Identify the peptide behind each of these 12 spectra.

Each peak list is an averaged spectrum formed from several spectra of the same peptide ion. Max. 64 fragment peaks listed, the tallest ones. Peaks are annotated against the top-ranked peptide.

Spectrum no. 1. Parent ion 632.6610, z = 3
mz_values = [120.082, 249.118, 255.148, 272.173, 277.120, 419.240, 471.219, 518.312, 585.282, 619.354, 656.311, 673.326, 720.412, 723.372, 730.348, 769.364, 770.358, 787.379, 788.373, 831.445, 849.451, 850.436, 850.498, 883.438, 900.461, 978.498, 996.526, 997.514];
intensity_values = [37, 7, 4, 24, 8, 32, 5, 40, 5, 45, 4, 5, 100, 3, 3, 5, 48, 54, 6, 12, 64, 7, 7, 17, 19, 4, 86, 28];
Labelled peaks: y2+ +PR (272.173), y3+ +F (419.240), y4+ +V (518.312), y5+ +T (619.354), y6+ +T (720.412), y7+ +E (849.451), y8+ +F (996.526), b6+ (673.326), b7+ +G (730.348), b8+ +G (787.379), b9+ +I (900.461), y2-NH3+ (255.148), y7-H2O+ (831.445), y8-H2O+ (978.498), b4-NH3+ (471.219), b5-NH3+ (585.282), b6-NH3+ (656.311), b8-CH4SO+ (723.372), b8-H2O+ (769.364), b8-NH3+ (770.358), b9-NH3+ (883.438), internal FE (277.120), immonium F (120.082), b8+ iso1 (788.373), y8+ iso1 (997.514)
Best candidate: QM(+15.99)LVNAGGIFETTVFPR [0.99]
Chemical formula: C85H134N22O25S

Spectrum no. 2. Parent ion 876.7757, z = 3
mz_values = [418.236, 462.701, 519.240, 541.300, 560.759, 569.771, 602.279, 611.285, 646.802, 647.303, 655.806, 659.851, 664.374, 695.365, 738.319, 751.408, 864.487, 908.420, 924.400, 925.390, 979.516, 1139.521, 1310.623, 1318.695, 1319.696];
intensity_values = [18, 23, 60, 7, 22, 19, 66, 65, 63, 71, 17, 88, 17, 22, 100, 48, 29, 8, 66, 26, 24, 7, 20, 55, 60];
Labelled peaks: y4+ (418.236), y6+ +FV (664.374), y7+ +S (751.408), y8+ +I (864.487), y9+ +D (979.516), y12+ +PIE (1318.695), y12++ (659.851), y13++ +A (695.365), b6+ (738.319), b7+ +W (924.400), b7++ (462.701), b8++ +I (519.240), b9++ +T (569.771), b11+ +TA (1310.623), b11++ (655.806), b9-H2O++ (560.759), b10-H2O++ (611.285), b11-H2O++ (646.802), b11-NH3++ (647.303), b7+ iso1 (925.390), y12+ iso1 (1319.696)
Best candidate: RYTDAMWITTAPIEDISFVAATR [0.99]
Chemical formula: C118H182N30O36S

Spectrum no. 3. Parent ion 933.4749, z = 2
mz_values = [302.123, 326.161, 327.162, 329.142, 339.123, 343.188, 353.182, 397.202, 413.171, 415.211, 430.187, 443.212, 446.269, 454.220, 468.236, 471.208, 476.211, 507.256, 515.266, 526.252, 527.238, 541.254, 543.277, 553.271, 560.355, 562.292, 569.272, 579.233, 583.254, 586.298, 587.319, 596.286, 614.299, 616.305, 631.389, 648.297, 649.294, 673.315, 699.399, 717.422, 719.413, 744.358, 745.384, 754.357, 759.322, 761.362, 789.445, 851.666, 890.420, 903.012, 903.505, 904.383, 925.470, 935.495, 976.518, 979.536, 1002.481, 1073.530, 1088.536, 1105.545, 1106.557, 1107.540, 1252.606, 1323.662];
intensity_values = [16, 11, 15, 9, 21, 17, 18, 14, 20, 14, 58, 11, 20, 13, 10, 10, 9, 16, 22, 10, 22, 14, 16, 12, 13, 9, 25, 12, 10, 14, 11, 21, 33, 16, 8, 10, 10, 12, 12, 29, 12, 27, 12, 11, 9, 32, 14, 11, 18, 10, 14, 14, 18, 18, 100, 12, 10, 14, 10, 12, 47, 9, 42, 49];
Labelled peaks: y4+ (446.269), y7+ +SAI (717.422), y10+ +GMA (976.518), y11+ +E (1105.545), y11++ (553.271), y12+ +F (1252.606), y13+ +A (1323.662), b3+ +TAE (302.123), b4+ +Q (430.187), b5+ +I (543.277), b6+ +A (614.299), b7+ +F (761.362), b8+ +E (890.420), y7-H2O+ (699.399), y11-NH3+ (1088.536), b4-NH3+ (413.171), b5-NH3+ (526.252), b6-H2O+ (596.286), b7-NH3+ (744.358), internal AEQ (329.142), internal ASAI (343.188)
Best candidate: TAEQIAFEGMASAIISAR [0.90]
Chemical formula: C80H132N22O27S

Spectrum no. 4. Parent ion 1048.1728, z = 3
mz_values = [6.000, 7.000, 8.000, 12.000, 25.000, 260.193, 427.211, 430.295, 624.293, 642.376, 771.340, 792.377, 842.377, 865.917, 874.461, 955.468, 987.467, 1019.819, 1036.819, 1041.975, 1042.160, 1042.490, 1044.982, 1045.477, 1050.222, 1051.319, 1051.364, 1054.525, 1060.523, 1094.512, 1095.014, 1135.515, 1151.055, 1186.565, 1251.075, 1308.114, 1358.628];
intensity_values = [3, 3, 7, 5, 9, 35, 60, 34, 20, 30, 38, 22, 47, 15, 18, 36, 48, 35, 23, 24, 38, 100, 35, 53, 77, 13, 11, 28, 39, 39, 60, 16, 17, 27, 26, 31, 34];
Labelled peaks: y2+ +LK (260.193), y4+ +GI (430.295), y6+ +PD (642.376), y8+ +MT (874.461), y10+ +GE (1060.523), y15++ (792.377), y16++ +F (865.917), y18++ +GW (987.467), y19++ +D (1044.982), y20++ +V (1094.512), y21++ +I (1151.055), y22++ +A (1186.565), y24++ +NE (1308.114), y25++ +T (1358.628), b4+ (427.211), b7+ +TNE (771.340), b8+ +A (842.377), b9+ +I (955.468), b10+ +V (1054.525), b19++ (1041.975), b23++ (1251.075), b6-H2O+ (624.293), p-H2O+++ (1042.160), p-NH3+++ (1042.490), y19++ iso1 (1045.477), y20++ iso1 (1095.014)
Best candidate: SPELTNEAIVDGWFHTGDIGEMTPDGILK [0.99]
Chemical formula: C139H212N34O47S

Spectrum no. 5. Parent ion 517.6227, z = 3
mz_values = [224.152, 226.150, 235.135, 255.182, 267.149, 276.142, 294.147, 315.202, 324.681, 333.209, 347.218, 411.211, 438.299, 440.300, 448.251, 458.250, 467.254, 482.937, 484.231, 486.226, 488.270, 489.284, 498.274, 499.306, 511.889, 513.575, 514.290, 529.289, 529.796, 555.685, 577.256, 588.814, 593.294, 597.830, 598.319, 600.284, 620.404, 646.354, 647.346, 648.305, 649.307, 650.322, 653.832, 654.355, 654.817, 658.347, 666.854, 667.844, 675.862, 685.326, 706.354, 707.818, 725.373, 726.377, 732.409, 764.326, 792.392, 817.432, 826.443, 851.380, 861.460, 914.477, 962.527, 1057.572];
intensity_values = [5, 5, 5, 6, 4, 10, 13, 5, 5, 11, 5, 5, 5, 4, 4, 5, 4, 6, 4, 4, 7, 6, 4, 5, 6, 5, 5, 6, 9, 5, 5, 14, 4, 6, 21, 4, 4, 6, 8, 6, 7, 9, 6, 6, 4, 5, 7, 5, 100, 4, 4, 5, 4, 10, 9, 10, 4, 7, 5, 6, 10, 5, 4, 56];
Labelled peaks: y3+ +VSK (333.209), y8+ (861.460), y10+ +PV (1057.572), y10++ (529.289), y11++ +H (597.830), y12++ +V (647.346), y13++ +G (675.862), y14++ +I (732.409), y3-H2O+ (315.202), y11-H2O++ (588.814), y13-H2O++ (666.854), internal GVH (294.147), internal PVDV (411.211)
Best candidate: SIGVHPVDVSNLVSK [0.99]
Chemical formula: C68H115N19O22

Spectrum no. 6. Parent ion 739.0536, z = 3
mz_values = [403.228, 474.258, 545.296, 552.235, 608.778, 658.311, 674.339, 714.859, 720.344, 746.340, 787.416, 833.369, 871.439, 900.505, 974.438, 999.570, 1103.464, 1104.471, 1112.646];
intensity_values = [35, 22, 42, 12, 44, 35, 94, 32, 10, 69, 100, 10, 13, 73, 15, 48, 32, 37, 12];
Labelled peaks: y3+ +VER (403.228), y4+ +A (474.258), y5+ +A (545.296), y6+ +E (674.339), y7+ +L (787.416), y8+ +L (900.505), y9+ +V (999.570), y10+ +I (1112.646), b6+ (746.340), b9+ +PEM (1103.464), b9++ (552.235), b10++ +I (608.778), b11++ +V (658.311), b12++ +L (714.859), b15++ +LEA (871.439), b9+ iso1 (1104.471)
Best candidate: RMEESIPEMIVLLEAAVER [0.99]
Chemical formula: C95H163N25O31S2

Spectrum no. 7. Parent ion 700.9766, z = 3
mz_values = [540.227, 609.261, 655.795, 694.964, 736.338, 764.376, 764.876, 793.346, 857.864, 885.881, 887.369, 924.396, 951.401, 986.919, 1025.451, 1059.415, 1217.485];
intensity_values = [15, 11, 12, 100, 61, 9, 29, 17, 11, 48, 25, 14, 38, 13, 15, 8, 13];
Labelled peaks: y4+ (540.227), y6+ +PV (736.338), y8+ +GM (924.396), y9+ +T (1025.451), y13++ (793.346), y15++ +GQ (885.881), y16++ +M (951.401), y17++ +A (986.919), b9-NH3+ (1059.415), b11-NH3+ (1217.485), b11-NH3++ (609.261), b16-H2O++ (887.369), p-H2O+++ (694.964)
Best candidate: QAMGQFEHFTGMPVDDYK [0.90]
Chemical formula: C93H133N23O29S2

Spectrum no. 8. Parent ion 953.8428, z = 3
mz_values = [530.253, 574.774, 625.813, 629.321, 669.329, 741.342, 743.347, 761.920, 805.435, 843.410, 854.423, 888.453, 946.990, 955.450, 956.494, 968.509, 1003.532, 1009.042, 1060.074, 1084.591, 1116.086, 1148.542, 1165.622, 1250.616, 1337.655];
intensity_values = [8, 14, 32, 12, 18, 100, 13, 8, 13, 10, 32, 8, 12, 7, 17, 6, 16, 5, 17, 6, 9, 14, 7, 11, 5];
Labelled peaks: y7+ (741.342), y8+ +L (854.423), y12+ (1250.616), y12++ (625.813), y13+ +S (1337.655), y13++ (669.329), y17++ (888.453), y19++ +LK (1009.042), y21++ +DV (1116.086), y22++ +V (1165.622), b4+ (530.253), b5+ +V (629.321), b7+ +DV (843.410), b8+ +L (956.494), b9+ +K (1084.591), b13++ (761.920), b14++ +S (805.435), b17++ +PDA (946.990), b18++ +I (1003.532), b19++ +L (1060.074)
Best candidate: TLEWVDVLKPELVSPDAILPEGDPAR [0.90]
Chemical formula: C130H207N31O41

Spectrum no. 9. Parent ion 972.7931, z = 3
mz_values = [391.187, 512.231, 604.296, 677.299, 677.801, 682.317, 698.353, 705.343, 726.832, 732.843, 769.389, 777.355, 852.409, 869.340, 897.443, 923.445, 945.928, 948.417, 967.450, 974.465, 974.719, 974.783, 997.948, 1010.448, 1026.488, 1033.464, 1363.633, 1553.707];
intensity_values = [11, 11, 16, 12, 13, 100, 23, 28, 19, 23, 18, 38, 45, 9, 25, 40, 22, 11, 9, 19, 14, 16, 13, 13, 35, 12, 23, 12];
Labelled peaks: y3+ +SER (391.187), y5+ +NV (604.296), y6+ +T (705.343), y7+ +F (852.409), y8+ +A (923.445), y12+ (1363.633), y12++ (682.317), y13++ +T (732.843), y17++ (945.928), y18++ +E (1010.448), b7+ (698.353), b8+ +A (769.389), b9+ +Q (897.443), b10+ +E (1026.488), b15+ (1553.707), internal PEDVA (512.231)
Best candidate: QVGGGWLAQEPDDVTPEDVAFTNVSER [0.90]
Chemical formula: C126H190N34O46

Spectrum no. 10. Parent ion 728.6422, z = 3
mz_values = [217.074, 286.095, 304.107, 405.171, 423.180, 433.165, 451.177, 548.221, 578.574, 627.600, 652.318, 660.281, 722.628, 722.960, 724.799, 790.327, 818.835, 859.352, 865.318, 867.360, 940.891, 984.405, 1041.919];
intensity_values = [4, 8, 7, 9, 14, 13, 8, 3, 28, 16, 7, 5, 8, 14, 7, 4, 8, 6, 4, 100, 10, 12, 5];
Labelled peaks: y10++ (660.281), y11++ +E (724.799), y12++ +M (790.327), y13++ +G (818.835), y14++ +P (867.360), y15++ +F (940.891), y15+++ (627.600), y16++ +S (984.405), y17++ +D (1041.919), b2+ +TD (217.074), b3+ +S (304.107), b4+ +F (451.177), b5+ +P (548.221), b8+ +GME (865.318), b3-H2O+ (286.095), b4-H2O+ (433.165), a4+ (423.180), p-H2O+++ (722.628), p-NH3+++ (722.960)
Best candidate: TDSFPGMEFDNPERPEC(+57.02)R [0.90]
Chemical formula: C91H134N26O33S2

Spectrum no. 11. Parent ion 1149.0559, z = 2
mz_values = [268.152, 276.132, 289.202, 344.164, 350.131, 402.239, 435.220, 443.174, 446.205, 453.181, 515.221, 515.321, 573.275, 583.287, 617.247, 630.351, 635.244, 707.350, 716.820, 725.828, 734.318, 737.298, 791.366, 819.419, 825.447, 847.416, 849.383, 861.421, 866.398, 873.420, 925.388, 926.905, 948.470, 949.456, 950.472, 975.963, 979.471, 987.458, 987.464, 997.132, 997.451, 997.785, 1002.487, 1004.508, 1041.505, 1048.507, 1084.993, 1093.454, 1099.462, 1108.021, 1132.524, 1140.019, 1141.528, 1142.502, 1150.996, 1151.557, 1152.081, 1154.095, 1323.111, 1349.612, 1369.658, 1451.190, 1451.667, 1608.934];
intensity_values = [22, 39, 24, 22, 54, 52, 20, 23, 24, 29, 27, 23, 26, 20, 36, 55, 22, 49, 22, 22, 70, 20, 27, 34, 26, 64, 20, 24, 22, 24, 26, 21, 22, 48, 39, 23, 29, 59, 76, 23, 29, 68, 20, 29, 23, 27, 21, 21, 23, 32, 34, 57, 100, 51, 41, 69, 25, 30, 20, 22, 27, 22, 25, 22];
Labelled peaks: y3+ +NLR (402.239), y4+ +L (515.321), y5+ +D (630.351), y7+ +EN (873.420), y8+ +N (987.464), y11+ +AQY (1349.612), y12++ +T (725.828), b3+ +SDF (350.131), b6+ +LDG (635.244), b7+ +V (734.318), b8+ +L (847.416), b9+ +T (948.470), y9-H2O+ (1132.524), y12-H2O++ (716.820), b6-H2O+ (617.247), a8+ (819.419), p-H2O++ (1140.019)
Best candidate: SDFLDGVLTAQYNENDLNLR [0.99]
Chemical formula: C99H153N27O36

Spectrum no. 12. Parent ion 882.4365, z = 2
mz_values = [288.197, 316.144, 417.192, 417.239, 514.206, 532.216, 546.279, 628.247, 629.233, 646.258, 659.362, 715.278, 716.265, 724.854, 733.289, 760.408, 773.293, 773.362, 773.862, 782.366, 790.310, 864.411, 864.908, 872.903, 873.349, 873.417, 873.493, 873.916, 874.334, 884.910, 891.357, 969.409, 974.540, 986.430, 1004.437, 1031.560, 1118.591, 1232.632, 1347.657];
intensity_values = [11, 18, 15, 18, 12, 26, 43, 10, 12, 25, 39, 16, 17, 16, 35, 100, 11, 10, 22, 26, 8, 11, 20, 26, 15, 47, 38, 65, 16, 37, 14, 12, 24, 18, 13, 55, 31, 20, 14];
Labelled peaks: y2+ +LR (288.197), y3+ +E (417.239), y4+ +E (546.279), y5+ +L (659.362), y6+ +T (760.408), y7+ +I (873.493), y8+ +T (974.540), y9+ +G (1031.560), y10+ +S (1118.591), y11+ +N (1232.632), y13++ +TD (724.854), y14++ +D (782.366), b3+ +SLD (316.144), b4+ +T (417.192), b5+ +D (532.216), b6+ +N (646.258), b7+ +S (733.289), b8+ +G (790.310), b9+ +T (891.357), b10+ +I (1004.437), y14-H2O++ (773.362), y14-NH3++ (773.862), b5-H2O+ (514.206), b6-H2O+ (628.247), b6-NH3+ (629.233), b7-H2O+ (715.278), b7-NH3+ (716.265), b9-H2O+ (873.349), b9-NH3+ (874.334), b10-H2O+ (986.430), p-H2O++ (873.417), p-NH3++ (873.916)
Best candidate: SLDTDNSGTITLEELR [0.99]
Chemical formula: C72H122N20O31

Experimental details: Sample source (organism): Zea mays. Spectra were acquired by CID fragmentation.